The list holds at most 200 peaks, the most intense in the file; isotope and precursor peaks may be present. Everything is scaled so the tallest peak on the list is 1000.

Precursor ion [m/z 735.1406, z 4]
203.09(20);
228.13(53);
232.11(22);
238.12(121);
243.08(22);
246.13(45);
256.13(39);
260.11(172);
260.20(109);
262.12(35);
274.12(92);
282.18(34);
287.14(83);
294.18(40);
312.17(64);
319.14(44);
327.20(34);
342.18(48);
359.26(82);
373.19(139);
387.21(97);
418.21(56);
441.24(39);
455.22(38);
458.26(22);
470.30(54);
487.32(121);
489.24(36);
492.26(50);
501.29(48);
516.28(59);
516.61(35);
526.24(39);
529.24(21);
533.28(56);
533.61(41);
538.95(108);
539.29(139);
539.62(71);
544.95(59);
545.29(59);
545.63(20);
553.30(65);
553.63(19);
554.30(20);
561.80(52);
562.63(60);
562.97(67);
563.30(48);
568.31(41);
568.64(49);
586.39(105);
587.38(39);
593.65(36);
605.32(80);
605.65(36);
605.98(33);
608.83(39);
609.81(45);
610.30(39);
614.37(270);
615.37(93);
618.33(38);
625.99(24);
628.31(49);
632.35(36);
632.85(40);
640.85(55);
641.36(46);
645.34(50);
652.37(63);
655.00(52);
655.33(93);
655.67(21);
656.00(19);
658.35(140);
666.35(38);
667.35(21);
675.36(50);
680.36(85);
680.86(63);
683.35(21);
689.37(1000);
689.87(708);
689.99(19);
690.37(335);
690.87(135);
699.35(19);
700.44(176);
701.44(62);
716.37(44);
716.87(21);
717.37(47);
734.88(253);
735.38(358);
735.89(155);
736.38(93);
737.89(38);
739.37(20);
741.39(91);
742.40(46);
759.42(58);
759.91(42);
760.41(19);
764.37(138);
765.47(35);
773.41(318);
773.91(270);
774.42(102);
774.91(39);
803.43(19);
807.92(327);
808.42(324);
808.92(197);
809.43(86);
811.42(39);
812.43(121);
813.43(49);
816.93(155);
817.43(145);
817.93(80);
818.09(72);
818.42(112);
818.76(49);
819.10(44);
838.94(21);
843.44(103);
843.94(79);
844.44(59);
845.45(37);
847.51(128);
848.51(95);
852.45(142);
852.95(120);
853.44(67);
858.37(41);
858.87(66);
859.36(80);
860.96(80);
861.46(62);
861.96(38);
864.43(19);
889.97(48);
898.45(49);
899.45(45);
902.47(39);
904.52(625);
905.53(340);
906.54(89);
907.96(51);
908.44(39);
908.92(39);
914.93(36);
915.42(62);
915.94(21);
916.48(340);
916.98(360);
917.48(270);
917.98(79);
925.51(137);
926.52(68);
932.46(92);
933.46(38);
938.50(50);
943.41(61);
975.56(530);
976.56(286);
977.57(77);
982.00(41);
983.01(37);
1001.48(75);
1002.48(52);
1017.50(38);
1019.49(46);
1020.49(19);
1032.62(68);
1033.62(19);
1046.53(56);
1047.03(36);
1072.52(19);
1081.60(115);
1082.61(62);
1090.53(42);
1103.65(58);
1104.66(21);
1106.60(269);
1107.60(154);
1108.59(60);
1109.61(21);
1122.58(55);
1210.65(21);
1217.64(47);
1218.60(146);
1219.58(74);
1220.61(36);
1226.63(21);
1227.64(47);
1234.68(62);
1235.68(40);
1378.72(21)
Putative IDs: {"KVC(+57.02)LIPVSAHGTNPASAQMAGFNVQVIK": "99%"}
PTMs: carbamidomethylation on C3
Elemental formula: C129H213N37O37S2
Organism: Nematostella vectensis
Precursor neutral mass: 2936.533 Da
Residues whose order the peaks leave open: K1-L4, P6-T12, I27-K28
Assignments: 203.09 internal MA; 228.13 internal VQ; 238.12 internal PAS-H2O; 256.13 internal PAS; 260.20 y2; 262.12 internal FN; 287.14 internal SAQ; 319.14 internal GFN; 327.20 internal VQV; 342.18 internal NVQ; 359.26 y3; 373.19 internal VC(+57.02)L; 387.21 internal C(+57.02)LI; 418.21 internal GFNV; 441.24 internal NVQV; 455.22 internal PASAQ; 470.30 y4-NH3; 487.32 y4; 489.24 internal FNVQ; 492.26 b14^3+; 501.29 b4; 544.95 b16^3+; 545.29 b16^3+ iso1; 545.63 b16^3+ iso2; 568.64 b17^3+; 586.39 y5; 614.37 b5; 615.37 b5 iso1; 632.35 b12^2+; 632.85 b12^2+ iso1; 655.00 b19^3+; 655.33 b19^3+ iso1; 655.67 b19^3+ iso2; 656.00 b19^3+ iso3; 680.36 b13-H2O^2+; 680.86 b13-NH3^2+; 689.37 b13^2+; 689.87 b13^2+ iso1; 690.37 b13^2+ iso2; 690.87 b13^2+ iso3; 700.44 y6; 701.44 y6 iso1; 737.89 b14^2+; 773.41 b15^2+; 773.91 b15^2+ iso1; 774.42 b15^2+ iso2; 774.91 b15^2+ iso3; 807.92 b16-H2O^2+; 808.42 b16-H2O^2+ iso1; 808.92 b16-H2O^2+ iso2; 809.43 b16-H2O^2+ iso3; 816.93 b16^2+; 817.43 b16^2+ iso1; 817.93 b16^2+ iso2; 843.44 b17-H2O^2+; 843.94 b17-H2O^2+ iso1; 844.44 b17-H2O^2+ iso2; 847.51 y7; 848.51 y7 iso1; 852.45 b17^2+; 852.95 b17^2+ iso1; 904.52 y8; 905.53 y8 iso1; 906.54 y8 iso2; 907.96 b18-NH3^2+; 908.44 y18-NH3^2+; 916.48 b18^2+; 916.98 b18^2+ iso1; 917.48 b18^2+ iso2; 917.98 b18^2+ iso3; 975.56 y9; 976.56 y9 iso1; 977.57 y9 iso2; 982.00 b19^2+; 1017.50 b20^2+; 1106.60 y10; 1107.60 y10 iso1; 1217.64 y11-NH3
Further peaks fit a co-eluting peptide: GMAGAGVLAGFDKFK (2+), giving 260.11 b3; 294.18 y2; 741.39 y6; 812.43 y7; 925.51 y8; 1081.60 y10

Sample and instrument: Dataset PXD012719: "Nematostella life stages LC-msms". Sample organism: Nematostella vectensis. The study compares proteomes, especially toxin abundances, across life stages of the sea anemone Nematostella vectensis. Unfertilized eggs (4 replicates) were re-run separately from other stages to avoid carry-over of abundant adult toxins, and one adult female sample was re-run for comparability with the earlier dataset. Digestion protease: trypsin. The fragmentation method was HCD, and the measurements were made on Q Exactive.